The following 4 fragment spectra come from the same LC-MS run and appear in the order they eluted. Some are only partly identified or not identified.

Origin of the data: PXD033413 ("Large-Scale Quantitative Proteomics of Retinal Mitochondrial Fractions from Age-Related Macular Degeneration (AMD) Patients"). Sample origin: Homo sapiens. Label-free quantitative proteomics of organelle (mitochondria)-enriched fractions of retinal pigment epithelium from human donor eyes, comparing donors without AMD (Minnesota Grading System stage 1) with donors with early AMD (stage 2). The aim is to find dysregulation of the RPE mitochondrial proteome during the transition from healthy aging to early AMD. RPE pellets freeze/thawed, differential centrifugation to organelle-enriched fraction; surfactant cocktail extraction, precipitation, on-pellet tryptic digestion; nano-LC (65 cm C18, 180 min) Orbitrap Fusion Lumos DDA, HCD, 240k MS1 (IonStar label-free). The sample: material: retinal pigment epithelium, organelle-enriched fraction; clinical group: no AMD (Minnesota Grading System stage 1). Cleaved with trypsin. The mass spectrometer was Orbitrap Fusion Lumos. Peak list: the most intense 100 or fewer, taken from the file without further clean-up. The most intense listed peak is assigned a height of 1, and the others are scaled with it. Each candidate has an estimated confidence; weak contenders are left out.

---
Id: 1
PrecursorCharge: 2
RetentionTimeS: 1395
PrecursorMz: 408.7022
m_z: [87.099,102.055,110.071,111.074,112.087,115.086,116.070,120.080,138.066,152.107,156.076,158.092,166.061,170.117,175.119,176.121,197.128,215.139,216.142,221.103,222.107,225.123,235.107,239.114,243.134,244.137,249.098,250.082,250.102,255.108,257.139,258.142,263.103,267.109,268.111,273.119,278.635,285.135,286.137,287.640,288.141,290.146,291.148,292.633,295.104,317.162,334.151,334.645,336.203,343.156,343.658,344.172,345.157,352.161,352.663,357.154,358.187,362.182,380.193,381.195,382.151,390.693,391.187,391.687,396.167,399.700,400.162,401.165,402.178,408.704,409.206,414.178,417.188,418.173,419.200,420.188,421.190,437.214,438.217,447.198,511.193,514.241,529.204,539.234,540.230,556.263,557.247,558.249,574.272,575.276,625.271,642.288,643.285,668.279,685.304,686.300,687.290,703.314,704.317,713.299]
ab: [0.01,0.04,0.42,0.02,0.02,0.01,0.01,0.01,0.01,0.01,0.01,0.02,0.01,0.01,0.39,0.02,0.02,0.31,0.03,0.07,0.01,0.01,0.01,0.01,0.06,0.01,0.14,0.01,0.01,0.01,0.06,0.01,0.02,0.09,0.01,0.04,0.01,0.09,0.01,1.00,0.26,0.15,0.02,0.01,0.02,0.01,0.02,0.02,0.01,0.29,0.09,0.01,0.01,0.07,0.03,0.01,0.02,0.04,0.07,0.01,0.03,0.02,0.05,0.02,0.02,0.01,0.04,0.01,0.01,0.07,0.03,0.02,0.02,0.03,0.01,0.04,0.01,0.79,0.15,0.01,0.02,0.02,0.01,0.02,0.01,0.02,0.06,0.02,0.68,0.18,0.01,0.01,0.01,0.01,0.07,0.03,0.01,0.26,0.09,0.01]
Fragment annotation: none
Proposed peptides: no reliable match

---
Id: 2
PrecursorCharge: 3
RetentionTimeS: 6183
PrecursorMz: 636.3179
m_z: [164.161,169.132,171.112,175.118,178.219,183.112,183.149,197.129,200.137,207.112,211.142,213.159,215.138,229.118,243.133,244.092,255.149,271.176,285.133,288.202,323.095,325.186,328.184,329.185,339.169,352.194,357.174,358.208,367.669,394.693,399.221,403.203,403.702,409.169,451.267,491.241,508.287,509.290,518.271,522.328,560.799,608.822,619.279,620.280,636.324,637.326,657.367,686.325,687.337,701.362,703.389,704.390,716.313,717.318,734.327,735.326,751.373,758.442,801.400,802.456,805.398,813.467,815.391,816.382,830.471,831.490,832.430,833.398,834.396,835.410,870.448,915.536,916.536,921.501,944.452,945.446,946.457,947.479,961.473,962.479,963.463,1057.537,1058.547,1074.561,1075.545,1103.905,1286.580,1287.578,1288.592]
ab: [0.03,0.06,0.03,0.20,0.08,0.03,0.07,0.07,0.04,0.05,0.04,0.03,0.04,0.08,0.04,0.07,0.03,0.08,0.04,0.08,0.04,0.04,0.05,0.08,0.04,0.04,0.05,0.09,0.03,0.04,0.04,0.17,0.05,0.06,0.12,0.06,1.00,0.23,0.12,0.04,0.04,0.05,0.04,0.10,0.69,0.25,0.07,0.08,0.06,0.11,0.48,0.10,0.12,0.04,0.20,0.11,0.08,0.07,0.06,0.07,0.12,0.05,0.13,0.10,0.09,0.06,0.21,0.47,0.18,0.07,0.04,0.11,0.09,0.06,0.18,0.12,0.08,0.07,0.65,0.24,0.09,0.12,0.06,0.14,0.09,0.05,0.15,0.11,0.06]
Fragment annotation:
m/z 171.112: internal IG
m/z 175.118: y1
m/z 207.112: a2
m/z 213.159: internal VL
m/z 215.138: internal LE-CO
m/z 243.133: internal LE
m/z 271.176: y2-NH3
m/z 285.133: internal FH
m/z 288.202: y2
m/z 367.669: b6²⁺
m/z 451.267: y3
m/z 508.287: y4
m/z 509.290: y4 isotope
m/z 620.280: b5
m/z 636.324: precursor³⁺
m/z 716.313: b6-H2O
m/z 717.318: b6-H2O isotope
m/z 734.327: b6
m/z 735.326: b6 isotope
m/z 805.398: a7
m/z 815.391: b7-H2O
m/z 832.430: y7
m/z 833.398: b7
m/z 834.396: b7 isotope
m/z 944.452: y8-NH3
m/z 961.473: y8
m/z 962.479: y8 isotope
m/z 1057.537: y9-NH3
m/z 1058.547: y9-NH3 isotope
m/z 1074.561: y9
m/z 1286.580: b11
m/z 1287.578: b11 isotope
m/z 1288.592: b11 2nd isotope
Proposed peptides:
1. FSFHTNVLED[Dehydrated]NIGYLR: strong, 85%
Mass error: -2.9 ppm

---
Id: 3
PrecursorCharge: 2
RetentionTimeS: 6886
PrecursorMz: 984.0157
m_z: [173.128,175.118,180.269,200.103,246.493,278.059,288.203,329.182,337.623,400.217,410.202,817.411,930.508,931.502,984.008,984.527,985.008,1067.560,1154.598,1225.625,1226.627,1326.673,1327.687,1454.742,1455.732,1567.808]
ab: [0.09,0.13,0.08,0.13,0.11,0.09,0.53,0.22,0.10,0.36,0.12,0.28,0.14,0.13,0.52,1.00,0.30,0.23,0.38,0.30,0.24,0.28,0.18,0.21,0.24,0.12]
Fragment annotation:
m/z 173.128: a2
m/z 175.118: y1
m/z 200.103: internal QA
m/z 288.203: y2
m/z 329.182: b3
m/z 400.217: b4
m/z 817.411: y7
m/z 930.508: y8
m/z 1067.560: y9
m/z 1154.598: y10
m/z 1225.625: y11
m/z 1226.627: y11 isotope
m/z 1326.673: y12
m/z 1327.687: y12 isotope
m/z 1454.742: y13
m/z 1567.808: y14
Proposed peptides:
1. TVQALQTASHLSQQADLR: very strong, 99%
Mass error: -3.2 ppm

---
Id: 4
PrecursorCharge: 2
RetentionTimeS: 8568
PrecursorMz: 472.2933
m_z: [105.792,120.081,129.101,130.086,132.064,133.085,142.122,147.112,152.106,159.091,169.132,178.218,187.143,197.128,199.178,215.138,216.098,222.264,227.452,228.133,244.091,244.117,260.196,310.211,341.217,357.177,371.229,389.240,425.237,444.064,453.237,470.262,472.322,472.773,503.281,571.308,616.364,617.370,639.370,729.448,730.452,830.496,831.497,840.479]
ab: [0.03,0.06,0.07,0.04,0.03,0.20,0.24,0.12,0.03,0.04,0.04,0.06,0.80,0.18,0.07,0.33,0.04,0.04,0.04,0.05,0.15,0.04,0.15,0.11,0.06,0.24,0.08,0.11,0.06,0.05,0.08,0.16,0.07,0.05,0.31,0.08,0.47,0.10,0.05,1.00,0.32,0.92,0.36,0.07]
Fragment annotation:
m/z 129.101: y1-H2O
m/z 130.086: y1-NH3
m/z 147.112: y1
m/z 187.143: a2
m/z 197.128: b2-H2O
m/z 215.138: b2
m/z 216.098: internal NE-CO
m/z 228.133: internal LN
m/z 244.091: internal NE
m/z 260.196: y2
m/z 310.211: b3-H2O
m/z 341.217: internal LLN
m/z 357.177: internal LNE
m/z 371.229: y3-H2O
m/z 389.240: y3
m/z 470.262: internal LLNE
m/z 503.281: y4
m/z 616.364: y5
m/z 617.370: y5 isotope
m/z 729.448: y6
m/z 730.452: y6 isotope
m/z 830.496: y7
m/z 831.497: y7 isotope
Proposed peptides:
1. ITLLNELK: very strong, 99%
Mass error: -3.1 ppm